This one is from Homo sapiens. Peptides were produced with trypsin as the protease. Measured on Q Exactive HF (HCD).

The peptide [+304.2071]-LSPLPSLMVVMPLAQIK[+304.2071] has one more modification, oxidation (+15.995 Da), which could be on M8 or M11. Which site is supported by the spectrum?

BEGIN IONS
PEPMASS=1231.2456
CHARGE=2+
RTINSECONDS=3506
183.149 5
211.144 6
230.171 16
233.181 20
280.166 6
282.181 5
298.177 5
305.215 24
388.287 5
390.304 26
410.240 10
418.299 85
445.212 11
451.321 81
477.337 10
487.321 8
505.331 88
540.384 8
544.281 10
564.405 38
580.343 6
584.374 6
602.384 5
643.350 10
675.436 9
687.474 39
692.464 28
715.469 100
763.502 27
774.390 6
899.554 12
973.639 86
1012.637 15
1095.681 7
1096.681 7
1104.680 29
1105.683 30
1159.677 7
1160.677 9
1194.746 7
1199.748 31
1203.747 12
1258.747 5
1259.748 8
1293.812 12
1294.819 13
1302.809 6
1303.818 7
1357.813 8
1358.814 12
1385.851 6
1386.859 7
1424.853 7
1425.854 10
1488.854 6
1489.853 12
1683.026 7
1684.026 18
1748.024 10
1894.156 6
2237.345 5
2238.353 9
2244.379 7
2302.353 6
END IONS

The location is M8: [+304.2071]-LSPLPSLM[+15.9949]VVMPLAQIK[+304.2071]. Ion(s) y7+ at 1104.680, y8+ at 1203.747 and b10+ at 1357.813: match for M8, no match for M11.

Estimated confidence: confident
Fragment annotation: [(183.149, "int PL-CO"), (211.144, "int PL"), (280.166, "int SPL-H2O"), (282.181, "int PLA"), (298.177, "int SPL"), (305.215, "whole tag"), (390.304, "a1+"), (410.240, "int PLAQ"), (418.299, "b1+"), (445.212, "int PSLM[+15.9949]"), (451.321, "y1+"), (477.337, "a2+"), (487.321, "b2-H2O+"), (505.331, "b2+"), (544.281, "int PSLM[+15.9949]V"), (564.405, "y2+"), (584.374, "b3-H2O+"), (602.384, "b3+"), (643.350, "int PSLM[+15.9949]VV"), (675.436, "y3-NH3+"), (687.474, "a4+"), (692.464, "y3+"), (715.469, "b4+"), (763.502, "y4+"), (899.554, "b6+"), (973.639, "y6+"), (1012.637, "b7+"), (1095.681, "b8-CH4SO+"), (1096.681, "b8-CH4SO+ isotope"), (1104.680, "y7+"), (1105.683, "y7+ isotope"), (1159.677, "b8+"), (1160.677, "b8+ isotope"), (1194.746, "b9-CH4SO+"), (1203.747, "y8+"), (1258.747, "b9+"), (1293.812, "b10-CH4SO+"), (1294.819, "b10-CH4SO+ isotope"), (1302.809, "y9+"), (1303.818, "y9+ isotope"), (1357.813, "b10+"), (1358.814, "b10+ isotope"), (1385.851, "y10-CH4SO+"), (1386.859, "y10-CH4SO+ isotope"), (1424.853, "b11-CH4SO+"), (1425.854, "b11-CH4SO+ isotope"), (1488.854, "b11+"), (1683.026, "y13-CH4SO+")]